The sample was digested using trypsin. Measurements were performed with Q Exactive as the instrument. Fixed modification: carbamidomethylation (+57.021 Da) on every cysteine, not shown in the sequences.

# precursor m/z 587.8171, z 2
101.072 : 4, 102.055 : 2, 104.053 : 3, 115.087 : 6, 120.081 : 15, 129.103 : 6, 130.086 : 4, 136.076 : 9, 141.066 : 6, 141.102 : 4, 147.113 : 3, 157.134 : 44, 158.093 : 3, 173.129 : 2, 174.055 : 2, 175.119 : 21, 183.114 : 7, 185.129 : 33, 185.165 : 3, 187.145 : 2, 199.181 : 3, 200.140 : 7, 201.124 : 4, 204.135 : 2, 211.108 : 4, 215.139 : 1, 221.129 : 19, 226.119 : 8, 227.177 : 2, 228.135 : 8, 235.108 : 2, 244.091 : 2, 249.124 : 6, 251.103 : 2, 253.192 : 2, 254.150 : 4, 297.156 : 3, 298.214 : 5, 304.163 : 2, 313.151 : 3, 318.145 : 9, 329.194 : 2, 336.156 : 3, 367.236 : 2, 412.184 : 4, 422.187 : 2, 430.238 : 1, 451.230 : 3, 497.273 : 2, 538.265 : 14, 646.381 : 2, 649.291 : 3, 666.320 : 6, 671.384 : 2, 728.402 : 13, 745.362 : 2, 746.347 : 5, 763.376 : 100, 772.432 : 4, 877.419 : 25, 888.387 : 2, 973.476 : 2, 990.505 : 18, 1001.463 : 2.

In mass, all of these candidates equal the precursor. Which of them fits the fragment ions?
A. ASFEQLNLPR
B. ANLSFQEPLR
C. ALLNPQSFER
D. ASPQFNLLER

C, ALLNPQSFER.

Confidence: 0.99
Peak labels: imm Q = 101.072 | imm E = 102.055 | imm F = 120.081 | a2 = 157.134 | y1-NH3 = 158.093 | y1 = 175.119 | b2 = 185.129 | internal LL-CO = 199.181 | internal LN-CO = 200.140 | internal PQ = 226.119 | internal LL = 227.177 | internal LN = 228.135 | internal SF = 235.108 | b3 = 298.214 | y2 = 304.163 | internal PQS = 313.151 | y3 = 451.230 | y4 = 538.265 | y5-NH3 = 649.291 | y5 = 666.320 | y6-H2O = 745.362 | y6-NH3 = 746.347 | y6 = 763.376 | y7 = 877.419 | y8-NH3 = 973.476 | y8 = 990.505